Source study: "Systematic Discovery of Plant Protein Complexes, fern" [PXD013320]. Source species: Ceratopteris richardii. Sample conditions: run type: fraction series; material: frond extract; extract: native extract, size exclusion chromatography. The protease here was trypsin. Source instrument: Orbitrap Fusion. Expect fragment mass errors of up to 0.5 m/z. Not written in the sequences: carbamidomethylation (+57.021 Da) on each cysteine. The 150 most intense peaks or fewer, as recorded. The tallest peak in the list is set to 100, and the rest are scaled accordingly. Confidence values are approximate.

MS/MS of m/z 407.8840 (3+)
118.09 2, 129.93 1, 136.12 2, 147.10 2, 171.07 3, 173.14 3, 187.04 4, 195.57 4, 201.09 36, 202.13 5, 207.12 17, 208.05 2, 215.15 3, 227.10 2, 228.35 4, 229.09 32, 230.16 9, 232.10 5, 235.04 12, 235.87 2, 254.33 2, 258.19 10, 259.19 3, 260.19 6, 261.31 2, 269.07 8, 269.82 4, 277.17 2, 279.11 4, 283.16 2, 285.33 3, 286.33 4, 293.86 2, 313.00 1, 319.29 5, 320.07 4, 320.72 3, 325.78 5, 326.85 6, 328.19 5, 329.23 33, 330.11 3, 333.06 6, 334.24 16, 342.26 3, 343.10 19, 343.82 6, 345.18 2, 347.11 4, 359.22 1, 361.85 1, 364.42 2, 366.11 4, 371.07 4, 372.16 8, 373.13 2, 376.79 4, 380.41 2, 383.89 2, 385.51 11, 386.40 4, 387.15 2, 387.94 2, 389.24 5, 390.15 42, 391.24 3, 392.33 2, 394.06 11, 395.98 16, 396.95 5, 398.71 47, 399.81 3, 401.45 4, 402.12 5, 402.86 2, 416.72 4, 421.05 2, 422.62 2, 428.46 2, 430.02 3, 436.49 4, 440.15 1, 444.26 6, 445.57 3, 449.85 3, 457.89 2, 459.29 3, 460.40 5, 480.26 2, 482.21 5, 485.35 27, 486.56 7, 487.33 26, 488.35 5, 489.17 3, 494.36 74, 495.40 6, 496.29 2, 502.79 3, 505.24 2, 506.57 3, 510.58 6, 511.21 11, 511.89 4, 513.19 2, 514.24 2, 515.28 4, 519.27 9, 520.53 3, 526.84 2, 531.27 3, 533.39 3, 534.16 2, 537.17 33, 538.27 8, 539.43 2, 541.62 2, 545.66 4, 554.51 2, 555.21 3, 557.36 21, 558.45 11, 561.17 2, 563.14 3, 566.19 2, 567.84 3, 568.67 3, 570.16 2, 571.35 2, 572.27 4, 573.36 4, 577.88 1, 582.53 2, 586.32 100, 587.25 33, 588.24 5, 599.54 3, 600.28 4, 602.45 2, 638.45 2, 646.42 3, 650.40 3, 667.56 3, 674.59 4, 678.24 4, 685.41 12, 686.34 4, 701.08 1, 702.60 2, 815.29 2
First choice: SFSHILFGTGR - 99%
Molecular formula: C56H84N16O15
Theoretical neutral mass: 1220.6302 Da
From protein: Glutathione reductase (KP509_03G088200, A0A8T2V921)
Protein positions: 339-349
Taxon: Ceratopteris richardii
Ions assigned:
ion	m/z
a2	207.12
y2	232.10
b2	235.04
y3	333.06
b6-H2O 2+	334.24
b6 2+	343.10
y4	390.15
y4 iso1	391.24
y9-H2O 2+	485.35
y9 2+	494.36
y5	537.17
y5 iso1	538.27
b5	572.27
y6	650.40
b6	685.41
b6 iso1	686.34